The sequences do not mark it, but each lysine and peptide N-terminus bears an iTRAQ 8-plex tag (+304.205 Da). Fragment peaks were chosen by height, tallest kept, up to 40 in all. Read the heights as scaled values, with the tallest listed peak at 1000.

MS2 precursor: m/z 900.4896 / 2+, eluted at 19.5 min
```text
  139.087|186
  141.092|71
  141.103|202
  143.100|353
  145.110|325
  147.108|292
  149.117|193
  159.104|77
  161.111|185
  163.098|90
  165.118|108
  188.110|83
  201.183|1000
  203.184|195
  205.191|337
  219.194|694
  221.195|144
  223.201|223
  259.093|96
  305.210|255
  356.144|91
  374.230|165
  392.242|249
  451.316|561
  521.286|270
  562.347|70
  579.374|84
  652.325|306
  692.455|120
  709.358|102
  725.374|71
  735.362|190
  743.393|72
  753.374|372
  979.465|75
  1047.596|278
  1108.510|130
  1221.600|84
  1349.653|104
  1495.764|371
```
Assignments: y1 +K at 451.316, y2 +Q at 579.374, y3 +L at 692.455, y6 +PEE at 1047.596, b1 +S at 392.242, b2 +E at 521.286, b3 +M at 652.325, b4 +T at 753.374, b6 +PE at 979.465, b7 +E at 1108.510, b8 +L at 1221.600, b9 +Q at 1349.653, y2-NH3 at 562.347, b4-H2O at 735.362, a4 at 725.374, PEE internal at 356.144, cleaved tag at 305.210
Sequence: SEMTPEELQK - 0.99
Modifications: only the fixed ones
Calculated mass: 1798.9596 Da
Precursor error: +2.8 ppm
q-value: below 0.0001
Precursor neutral mass: 1798.965 Da
Order not shown by the fragments: P5-E6

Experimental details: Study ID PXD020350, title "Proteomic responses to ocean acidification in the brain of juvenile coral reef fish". The sample under study is from Acanthochromis polyacanthus. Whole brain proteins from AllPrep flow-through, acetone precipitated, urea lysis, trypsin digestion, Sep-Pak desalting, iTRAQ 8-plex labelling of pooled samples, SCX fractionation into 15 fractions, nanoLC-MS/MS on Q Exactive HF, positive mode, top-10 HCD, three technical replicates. Enzymatic digestion was performed using trypsin. The measurements were made on Q Exactive HF.